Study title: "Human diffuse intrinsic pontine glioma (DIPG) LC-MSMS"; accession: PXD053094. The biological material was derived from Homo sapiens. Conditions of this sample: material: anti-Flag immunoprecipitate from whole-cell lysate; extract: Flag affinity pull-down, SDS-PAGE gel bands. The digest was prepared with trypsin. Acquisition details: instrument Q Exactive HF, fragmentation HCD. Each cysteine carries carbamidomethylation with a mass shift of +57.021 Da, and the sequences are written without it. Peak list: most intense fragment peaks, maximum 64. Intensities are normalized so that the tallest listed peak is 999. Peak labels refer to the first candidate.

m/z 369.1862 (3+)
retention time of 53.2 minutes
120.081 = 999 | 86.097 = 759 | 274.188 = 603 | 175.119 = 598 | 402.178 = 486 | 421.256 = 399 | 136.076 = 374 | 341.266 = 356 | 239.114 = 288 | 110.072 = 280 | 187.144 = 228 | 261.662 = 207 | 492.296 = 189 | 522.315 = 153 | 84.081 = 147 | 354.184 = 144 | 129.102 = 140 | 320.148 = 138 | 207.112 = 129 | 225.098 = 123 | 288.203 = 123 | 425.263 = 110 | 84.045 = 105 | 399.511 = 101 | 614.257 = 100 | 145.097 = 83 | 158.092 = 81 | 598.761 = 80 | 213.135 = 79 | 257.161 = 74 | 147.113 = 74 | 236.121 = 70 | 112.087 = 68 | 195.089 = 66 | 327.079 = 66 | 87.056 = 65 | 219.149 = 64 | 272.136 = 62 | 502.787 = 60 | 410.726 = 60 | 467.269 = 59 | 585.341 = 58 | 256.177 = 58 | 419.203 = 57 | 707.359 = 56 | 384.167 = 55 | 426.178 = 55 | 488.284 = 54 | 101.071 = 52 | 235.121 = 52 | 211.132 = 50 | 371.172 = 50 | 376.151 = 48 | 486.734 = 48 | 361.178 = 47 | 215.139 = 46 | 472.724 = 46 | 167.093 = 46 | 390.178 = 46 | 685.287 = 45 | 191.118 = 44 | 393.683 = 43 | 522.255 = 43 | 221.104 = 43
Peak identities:
175.12	y1 +R
274.19	y2 +V
421.26	y3 +F
211.13	y3^2+
492.30	y4 +A
239.11	b2 +TH
402.18	b3 +Y
614.26	b5 +PD
158.09	y1-17
256.18	y2-18
257.16	y2-17
221.10	b2-18
384.17	b3-18
376.15	int(YPD)
110.07	imm H
112.09	imm R-17
120.08	imm F
136.08	imm Y
Assignment: THYPDAFVR
Match probability: 0.99
Modifications: none
Formula: C51H72N14O14
Mass error: +1.4 ppm
Backbone bonds with an ion: 6 of 8
Measured neutral mass: 1104.537 Da
Residues whose order the peaks leave open: T1-H2, P4-D5